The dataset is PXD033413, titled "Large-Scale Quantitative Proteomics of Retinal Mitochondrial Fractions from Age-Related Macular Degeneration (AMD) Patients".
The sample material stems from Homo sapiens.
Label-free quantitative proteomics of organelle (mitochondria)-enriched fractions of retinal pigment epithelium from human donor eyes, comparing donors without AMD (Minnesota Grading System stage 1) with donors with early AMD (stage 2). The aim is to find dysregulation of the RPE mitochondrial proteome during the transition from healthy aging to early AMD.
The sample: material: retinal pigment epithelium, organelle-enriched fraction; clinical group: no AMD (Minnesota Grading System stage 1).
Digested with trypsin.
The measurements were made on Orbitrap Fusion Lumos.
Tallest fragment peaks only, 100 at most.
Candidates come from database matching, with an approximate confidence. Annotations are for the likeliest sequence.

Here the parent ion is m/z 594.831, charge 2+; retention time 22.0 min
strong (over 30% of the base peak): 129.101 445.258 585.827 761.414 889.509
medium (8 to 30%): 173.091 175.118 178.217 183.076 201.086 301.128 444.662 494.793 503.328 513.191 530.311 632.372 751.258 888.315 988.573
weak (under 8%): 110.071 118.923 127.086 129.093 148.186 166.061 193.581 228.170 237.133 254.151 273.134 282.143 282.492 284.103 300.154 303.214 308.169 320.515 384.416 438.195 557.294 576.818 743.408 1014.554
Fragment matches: y_1 +R = 175.118, y_2 +K = 303.214, y_4 +SI = 503.328, y_5 +E = 632.372, y_6 +E = 761.414, y_7 +K = 889.509, y_7²⁺ = 445.258, y_8 +V = 988.573, y_8²⁺ = 494.793, y_9²⁺ +A = 530.311, b_2 +EA = 201.086, b_3 +V = 300.154, b_5 +KE = 557.294, b_9 = 1014.554, y_6-H2O = 743.408, b_2-H2O = 183.076, b_3-H2O = 282.143, a_2 = 173.091, precursor-H2O²⁺ = 585.827, VK internal = 228.170
Best candidate: EAVKEESIKR [99%]
Mods: none
Molecular formula: C50H89N15O18
Bonds covered: 8 of 9
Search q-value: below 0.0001
Source protein: Dynamin-like GTPase OPA1, mitochondrial (OPA1, O60313)
Residues: 702-711
Neutral mass: 1187.647 Da